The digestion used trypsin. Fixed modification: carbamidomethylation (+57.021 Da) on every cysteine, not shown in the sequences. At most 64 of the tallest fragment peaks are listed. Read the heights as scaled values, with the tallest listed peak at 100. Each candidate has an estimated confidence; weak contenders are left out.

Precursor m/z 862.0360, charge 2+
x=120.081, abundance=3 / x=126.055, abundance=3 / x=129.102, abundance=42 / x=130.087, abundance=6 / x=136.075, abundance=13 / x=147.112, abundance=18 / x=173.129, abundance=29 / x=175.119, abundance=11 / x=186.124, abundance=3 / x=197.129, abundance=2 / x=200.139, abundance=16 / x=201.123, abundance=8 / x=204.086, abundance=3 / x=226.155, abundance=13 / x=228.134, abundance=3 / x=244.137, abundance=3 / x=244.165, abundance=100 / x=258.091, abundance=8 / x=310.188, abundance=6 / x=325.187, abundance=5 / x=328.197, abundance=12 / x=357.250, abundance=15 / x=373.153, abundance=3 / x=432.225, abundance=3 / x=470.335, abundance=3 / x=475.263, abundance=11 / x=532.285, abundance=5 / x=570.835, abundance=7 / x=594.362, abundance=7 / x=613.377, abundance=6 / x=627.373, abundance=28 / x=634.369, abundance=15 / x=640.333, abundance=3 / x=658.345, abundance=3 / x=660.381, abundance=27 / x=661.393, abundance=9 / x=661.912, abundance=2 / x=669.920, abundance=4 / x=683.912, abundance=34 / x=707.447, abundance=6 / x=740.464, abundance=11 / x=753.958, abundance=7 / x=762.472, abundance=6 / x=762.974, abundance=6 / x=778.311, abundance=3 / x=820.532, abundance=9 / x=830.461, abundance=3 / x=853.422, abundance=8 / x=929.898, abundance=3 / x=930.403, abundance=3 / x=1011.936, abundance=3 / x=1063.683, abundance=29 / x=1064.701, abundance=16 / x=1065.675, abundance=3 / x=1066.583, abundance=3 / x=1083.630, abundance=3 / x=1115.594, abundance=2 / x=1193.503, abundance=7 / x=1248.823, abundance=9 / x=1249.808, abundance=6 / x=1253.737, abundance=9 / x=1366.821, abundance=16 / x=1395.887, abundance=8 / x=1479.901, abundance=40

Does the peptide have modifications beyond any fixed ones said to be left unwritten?
No, none to report.

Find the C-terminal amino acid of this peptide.
K (lysine).

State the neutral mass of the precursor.
The m/z less the proton mass (1.00728), all multiplied by 2, is 1722.057 Da.

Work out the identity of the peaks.
120.08 -> immonium F, 129.10 -> y1-H2O+, 130.09 -> y1-NH3+, 147.11 -> y1+, 186.12 -> int(GK), 197.13 -> int(PV), 200.14 -> b2+, 226.16 -> y2-H2O+, 228.13 -> int(VQ), 244.17 -> y2+, 310.19 -> b3-H2O+, 325.19 -> int(PVQ), 328.20 -> b3+, 357.25 -> y3+, 470.34 -> y4+, 475.26 -> b4+, 532.29 -> b5+, 570.84 -> b11++, 594.36 -> int(PVQVGI), 627.37 -> b12++, 660.38 -> b6+, 683.91 -> b13++, 740.46 -> b14++, 753.96 -> y14-NH3++, 762.47 -> y14++, 762.97 -> y14++ iso1, 1063.68 -> y10+, 1083.63 -> b10+, 1248.82 -> y12+, 1253.74 -> b12+, 1366.82 -> b13+, 1395.89 -> y13+, 1479.90 -> b14+

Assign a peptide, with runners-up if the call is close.
AKQFGKPVQVGIIIPK
Certainty: 99%

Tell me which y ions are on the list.
y1, y2, y3, y4, y10, y12, y13 and y14.

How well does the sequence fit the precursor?
We calculate m/z 862.0351, so the error is +1.1 ppm.

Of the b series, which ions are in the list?
b2, b3, b4, b5, b6, b10, b11, b12, b13 and b14.